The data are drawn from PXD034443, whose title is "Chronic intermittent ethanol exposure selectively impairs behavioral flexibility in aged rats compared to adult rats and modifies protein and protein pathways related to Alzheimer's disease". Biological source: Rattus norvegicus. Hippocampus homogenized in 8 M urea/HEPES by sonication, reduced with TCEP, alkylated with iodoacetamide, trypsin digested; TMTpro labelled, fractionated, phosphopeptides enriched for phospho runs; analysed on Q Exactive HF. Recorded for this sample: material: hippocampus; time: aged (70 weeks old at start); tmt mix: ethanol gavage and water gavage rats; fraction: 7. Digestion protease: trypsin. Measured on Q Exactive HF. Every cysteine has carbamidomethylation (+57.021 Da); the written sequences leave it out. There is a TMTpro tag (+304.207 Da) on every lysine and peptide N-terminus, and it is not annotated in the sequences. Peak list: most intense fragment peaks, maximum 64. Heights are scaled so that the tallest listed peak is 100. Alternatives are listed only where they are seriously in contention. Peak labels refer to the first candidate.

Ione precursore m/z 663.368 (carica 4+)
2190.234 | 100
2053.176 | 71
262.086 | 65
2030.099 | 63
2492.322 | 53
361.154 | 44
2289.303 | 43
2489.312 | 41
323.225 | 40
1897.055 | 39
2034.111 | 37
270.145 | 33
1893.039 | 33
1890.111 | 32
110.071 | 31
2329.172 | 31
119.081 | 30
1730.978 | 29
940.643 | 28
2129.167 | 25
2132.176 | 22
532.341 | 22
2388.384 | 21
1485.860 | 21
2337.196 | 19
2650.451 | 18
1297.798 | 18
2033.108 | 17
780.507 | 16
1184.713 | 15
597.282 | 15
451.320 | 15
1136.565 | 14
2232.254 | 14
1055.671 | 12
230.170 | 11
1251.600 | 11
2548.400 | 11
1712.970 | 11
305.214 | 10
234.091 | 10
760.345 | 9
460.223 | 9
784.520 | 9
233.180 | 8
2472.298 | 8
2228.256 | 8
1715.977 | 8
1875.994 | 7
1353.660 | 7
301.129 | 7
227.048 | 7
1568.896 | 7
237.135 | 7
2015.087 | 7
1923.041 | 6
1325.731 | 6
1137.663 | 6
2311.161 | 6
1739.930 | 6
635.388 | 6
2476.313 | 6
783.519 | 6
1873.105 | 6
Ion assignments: 110.071 (H immonium) | 940.643 (y(3)) | 1485.860 (y(8)) | 2650.451 (p) | 1297.798 (y(6)) | 1184.713 (y(5)) | 451.320 (y(1)) | 1055.671 (y(4)) | 305.214 (intact tag) | 1353.660 (b(9)) | 1568.896 (y(9)-H2O) | 1325.731 (p^2)
Leading candidate: TCVVHYTGMLEDGKK (85%)
Modifications: only the fixed ones; Formula: C98[13C]21H195N23[15N]6O33S2; Explained intensity: 14%; Cleavages seen: 6 of 14; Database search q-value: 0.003; Precursor neutral mass: 2649.443 Da; Peptide ends: one end was not made by the enzyme; Stretches of unproven order: T1-T7, G8-M9, G13-K14